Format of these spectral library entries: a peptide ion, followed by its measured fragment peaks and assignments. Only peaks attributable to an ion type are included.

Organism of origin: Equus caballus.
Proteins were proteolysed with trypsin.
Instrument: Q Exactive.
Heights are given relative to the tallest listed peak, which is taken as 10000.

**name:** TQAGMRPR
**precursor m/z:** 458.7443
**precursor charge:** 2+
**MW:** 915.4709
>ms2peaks
101.071/2240 Q immonium
104.053/1210 M immonium
112.087/3251 R-NH3 immonium
129.066/816 int. AG
157.109/731 y1-H2O
158.092/787 y1-NH3
175.119/4060 y1
202.119/1356 a2
212.103/1568 b2-H2O
213.087/622 b2-NH3
230.114/10000 b2
254.162/676 y2-H2O
255.145/2506 y2-NH3
272.172/6290 y2
300.158/667 y5-NH3++
301.151/1336 b3
308.671/603 y5++
399.706/2935 y7-NH3++
411.246/2018 y3-NH3
416.207/1740 int. AGMR
542.287/937 y4-NH3
559.314/676 y4
599.309/5970 y5-NH3
616.335/2397 y5
670.346/9946 y6-NH3
687.372/7332 y6
798.404/779 y7-NH3
815.431/3927 y7
Est. probability: 99%